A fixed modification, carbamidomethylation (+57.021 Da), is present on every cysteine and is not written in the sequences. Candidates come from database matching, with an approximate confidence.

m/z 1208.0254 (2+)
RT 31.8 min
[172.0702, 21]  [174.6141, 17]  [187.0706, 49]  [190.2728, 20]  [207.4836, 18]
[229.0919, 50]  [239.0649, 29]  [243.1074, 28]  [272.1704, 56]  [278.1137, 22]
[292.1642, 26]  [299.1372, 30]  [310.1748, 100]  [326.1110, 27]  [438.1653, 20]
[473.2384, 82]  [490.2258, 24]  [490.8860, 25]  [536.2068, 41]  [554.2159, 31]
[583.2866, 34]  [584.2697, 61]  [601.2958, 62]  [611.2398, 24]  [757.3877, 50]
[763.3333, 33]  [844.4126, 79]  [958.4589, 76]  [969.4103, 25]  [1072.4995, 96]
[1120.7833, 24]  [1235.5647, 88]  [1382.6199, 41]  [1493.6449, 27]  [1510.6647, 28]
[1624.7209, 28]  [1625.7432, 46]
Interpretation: GEVNNGGYNQFYNNSGVQYYK
Estimated probability: 99%
Modified residues: none
Explained intensity: 68%
Backbone bonds with an ion: 11 of 20
Taxon: Flavobacterium johnsoniae
Precursor neutral mass: 2414.036 Da
Stretches of unproven order: G1-E2, V3-Y8, N9-Q10, G16-V17, Y20-K21
Interpreted peaks: y2 (310.17); y9 (1072.50); y10 (1235.56); y3 (473.24); y7 (844.41); y8 (958.46); y4 (601.30); y4-NH3 (584.27); internal NN (229.09); y6 (757.39); b2 (187.07); y11 (1382.62); y4-H2O (583.29); b6-NH3 (554.22); internal NQ (243.11); y13 (1624.72); y2-H2O (292.16); b7-NH3 (611.24); internal YN (278.11); internal NG (172.07)

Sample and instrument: In terms of species, the sample is from Flavobacterium johnsoniae UW101. Digestion: trypsin. Analysis was carried out on Orbitrap Fusion Lumos.